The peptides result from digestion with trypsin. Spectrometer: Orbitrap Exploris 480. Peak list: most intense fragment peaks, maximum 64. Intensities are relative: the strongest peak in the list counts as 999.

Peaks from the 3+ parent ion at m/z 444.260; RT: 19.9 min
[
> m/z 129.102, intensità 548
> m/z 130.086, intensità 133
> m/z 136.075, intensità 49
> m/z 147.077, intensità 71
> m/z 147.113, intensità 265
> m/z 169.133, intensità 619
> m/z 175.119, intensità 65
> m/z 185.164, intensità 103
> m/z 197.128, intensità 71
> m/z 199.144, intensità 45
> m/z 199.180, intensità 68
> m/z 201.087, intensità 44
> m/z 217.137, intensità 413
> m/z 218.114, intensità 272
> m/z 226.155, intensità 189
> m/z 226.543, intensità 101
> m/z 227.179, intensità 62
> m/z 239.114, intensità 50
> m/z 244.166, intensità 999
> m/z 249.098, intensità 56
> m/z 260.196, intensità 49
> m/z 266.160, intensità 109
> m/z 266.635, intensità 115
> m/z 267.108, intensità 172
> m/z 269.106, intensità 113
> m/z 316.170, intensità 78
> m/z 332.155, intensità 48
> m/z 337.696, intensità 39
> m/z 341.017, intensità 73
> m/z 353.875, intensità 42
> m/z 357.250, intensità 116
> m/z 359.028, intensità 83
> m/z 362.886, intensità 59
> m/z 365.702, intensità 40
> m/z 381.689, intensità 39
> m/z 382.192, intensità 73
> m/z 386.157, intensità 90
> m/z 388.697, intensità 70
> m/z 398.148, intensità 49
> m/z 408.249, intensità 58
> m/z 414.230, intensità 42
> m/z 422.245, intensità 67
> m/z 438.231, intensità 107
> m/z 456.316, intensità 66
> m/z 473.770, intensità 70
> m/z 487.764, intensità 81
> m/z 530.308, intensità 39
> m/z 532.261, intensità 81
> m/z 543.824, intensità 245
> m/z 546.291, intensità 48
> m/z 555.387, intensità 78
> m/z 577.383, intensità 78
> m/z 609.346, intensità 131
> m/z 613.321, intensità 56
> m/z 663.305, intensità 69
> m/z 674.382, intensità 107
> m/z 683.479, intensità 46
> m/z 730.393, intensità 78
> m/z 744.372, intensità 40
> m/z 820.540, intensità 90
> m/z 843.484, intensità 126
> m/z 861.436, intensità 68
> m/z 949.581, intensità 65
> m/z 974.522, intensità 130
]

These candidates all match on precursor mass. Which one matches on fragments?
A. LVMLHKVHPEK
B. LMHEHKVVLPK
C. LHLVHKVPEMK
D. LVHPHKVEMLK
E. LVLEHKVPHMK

Candidate B, LMHEHKVVLPK.

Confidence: 99%
Assigned peaks: y1-H2O (129.102); y1-NH3 (130.086); y1 (147.113); internal-VV (199.144); a2 (217.137); y2-H2O (226.155); internal-HE-CO (239.114); y2 (244.166); internal-HE-H2O (249.098); internal-HK (266.160); internal-HE (267.108); internal-MH (269.106); y3 (357.250); y9^3 (362.886); b3 (382.192); b6^2 (388.697); internal-MHE (398.148); b7^2 (438.231); y4 (456.316); b8^2 (487.764); internal-HEHK (532.261); y9^2 (543.824); y5 (555.387); y10^2 (609.346); y6 (683.479); y7 (820.540); y8 (949.581); b8 (974.522)